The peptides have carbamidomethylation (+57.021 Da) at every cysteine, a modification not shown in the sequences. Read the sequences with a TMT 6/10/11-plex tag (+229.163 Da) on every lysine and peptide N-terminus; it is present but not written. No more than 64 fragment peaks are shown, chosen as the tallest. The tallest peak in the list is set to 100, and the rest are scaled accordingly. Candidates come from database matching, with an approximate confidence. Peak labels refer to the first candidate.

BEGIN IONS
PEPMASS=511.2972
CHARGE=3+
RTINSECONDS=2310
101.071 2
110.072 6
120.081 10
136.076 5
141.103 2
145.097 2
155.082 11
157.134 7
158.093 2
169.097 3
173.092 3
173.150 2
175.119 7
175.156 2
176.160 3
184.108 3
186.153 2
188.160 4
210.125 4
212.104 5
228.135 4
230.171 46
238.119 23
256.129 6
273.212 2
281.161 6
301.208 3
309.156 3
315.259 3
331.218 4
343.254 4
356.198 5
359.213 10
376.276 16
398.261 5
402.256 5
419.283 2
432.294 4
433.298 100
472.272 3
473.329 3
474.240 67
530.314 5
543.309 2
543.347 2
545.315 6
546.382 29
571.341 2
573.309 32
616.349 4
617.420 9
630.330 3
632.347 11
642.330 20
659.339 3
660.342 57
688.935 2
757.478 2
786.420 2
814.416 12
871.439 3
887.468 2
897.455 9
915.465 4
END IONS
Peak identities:
- TA-CO internal, 145.10
- PG internal, 155.08
- TA internal, 173.09
- intact tag, 230.17
- PGT-H2O internal, 238.12
- PGT internal, 256.13
- a1+, 331.22
- b1+, 359.21
- y1+, 376.28
- y2+, 433.30
- b2+, 474.24
- a3+, 545.32
- y3+, 546.38
- b3+, 573.31
- y4+, 617.42
- a4+, 632.35
- b4-H2O+, 642.33
- b4+, 660.34
- y6-H2O+, 757.48
- a6+, 786.42
- b6+, 814.42
- a7+, 887.47
- b7-H2O+, 897.46
- b7+, 915.47
Likeliest peptide: EDVSPGTAIGK (99%)
Calculated monoisotopic mass: 1530.8659 Da
Share of listed intensity explained: 77%
Bond coverage: 9 of 10
Neutral mass: 1530.870 Da

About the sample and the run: The biological source of the sample is Mus musculus. Conditions of this sample: material: skeletal muscle. Enzyme used for proteolysis: trypsin. Data were collected on Q Exactive HF.